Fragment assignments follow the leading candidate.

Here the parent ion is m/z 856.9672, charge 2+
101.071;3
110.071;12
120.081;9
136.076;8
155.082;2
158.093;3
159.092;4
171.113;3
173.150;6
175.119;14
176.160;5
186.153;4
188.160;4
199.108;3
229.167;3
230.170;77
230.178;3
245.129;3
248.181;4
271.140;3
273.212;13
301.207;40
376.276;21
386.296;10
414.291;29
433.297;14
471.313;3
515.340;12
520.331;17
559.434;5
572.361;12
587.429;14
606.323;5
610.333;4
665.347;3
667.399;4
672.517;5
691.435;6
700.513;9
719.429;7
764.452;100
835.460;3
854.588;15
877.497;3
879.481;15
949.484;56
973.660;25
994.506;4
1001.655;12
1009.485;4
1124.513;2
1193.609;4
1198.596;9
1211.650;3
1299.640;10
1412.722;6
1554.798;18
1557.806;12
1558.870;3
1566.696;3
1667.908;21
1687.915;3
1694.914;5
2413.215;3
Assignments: 376.276 (y1), 433.297 (y2), 520.331 (y3), 667.399 (y4), 764.452 (y5), 879.481 (y6), 994.506 (y7), 1198.596 (y9), 1299.640 (y10), 1412.722 (y11), 301.207 (b1), 414.291 (b2), 515.340 (b3), 572.361 (b4), 719.429 (b5), 949.484 (b7), 1193.609 (b9), 273.212 (a1), 386.296 (a2), 691.435 (a5), 245.129 (internal PF), 120.081 (imm. F), 230.170 (tag ion)
Suggested sequence: (+229.16)-AITGFDDPFSGK(+229.16) - 99%
Chemical formula: C73[13C]8H123N15[15N]2O23; Monoisotopic mass: 1711.9187 Da; Share of listed intensity explained: 64%; Cleavages seen: 11 of 11; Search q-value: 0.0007; Organism: Homo sapiens; Residues whose order the peaks leave open: none

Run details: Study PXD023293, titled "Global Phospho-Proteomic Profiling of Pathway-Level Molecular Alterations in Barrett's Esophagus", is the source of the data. Taxonomy: Homo sapiens. The sample: material: esophageal biopsy; multiplexed: Barrett's esophagus, paired adjacent normal and non-Barrett's control biopsies. Peptides were produced with trypsin as the protease. Data acquired on Q Exactive HF-X. The software merged each recognised isotope cluster into one peak at charge 1.